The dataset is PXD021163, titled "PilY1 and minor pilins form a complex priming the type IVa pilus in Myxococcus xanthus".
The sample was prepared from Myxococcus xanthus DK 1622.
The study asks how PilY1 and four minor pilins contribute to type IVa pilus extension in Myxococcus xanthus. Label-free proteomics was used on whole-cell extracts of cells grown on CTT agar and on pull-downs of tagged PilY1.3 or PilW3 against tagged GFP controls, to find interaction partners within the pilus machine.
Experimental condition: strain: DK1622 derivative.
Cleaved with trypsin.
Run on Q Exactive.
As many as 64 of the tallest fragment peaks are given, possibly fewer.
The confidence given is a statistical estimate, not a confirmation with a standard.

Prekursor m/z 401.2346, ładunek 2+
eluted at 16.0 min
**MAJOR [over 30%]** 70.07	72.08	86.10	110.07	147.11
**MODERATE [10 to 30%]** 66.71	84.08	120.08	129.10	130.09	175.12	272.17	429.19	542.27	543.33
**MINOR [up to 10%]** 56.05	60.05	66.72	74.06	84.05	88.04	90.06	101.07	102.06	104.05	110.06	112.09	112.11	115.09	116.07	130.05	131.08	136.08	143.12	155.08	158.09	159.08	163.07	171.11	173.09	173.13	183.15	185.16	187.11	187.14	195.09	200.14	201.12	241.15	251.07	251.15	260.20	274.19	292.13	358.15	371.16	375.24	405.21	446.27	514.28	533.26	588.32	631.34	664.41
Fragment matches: 147.11 [y1 +K], 260.20 [y2 +L], 664.41 [y6], 195.09 [b2 +HG], 358.15 [b3 +Y], 429.19 [b4 +A], 542.27 [b5 +I], 129.10 [y1-H2O], 130.09 [y1-NH3], 514.28 [a5], 292.13 [internal-GYA], 405.21 [internal-GYAI], 84.08 [immonium K-NH3], 86.10 [immonium L/I], 110.07 [immonium H], 136.08 [immonium Y]
Peptide call: HGYAILK
Conf.: very strong
Other possibilities: n/a
Molecular formula: C38H60N10O9
Calculated mass: 800.4545 Da
Error: +0.2 ppm
Matched intensity: 51%
Cleavages seen: 6 of 6
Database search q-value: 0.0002
Protein: Aminomethyltransferase (gcvT, Q1D7X4)
Residues: 297-303
Species: Myxococcus xanthus
Neutral mass: 800.455 Da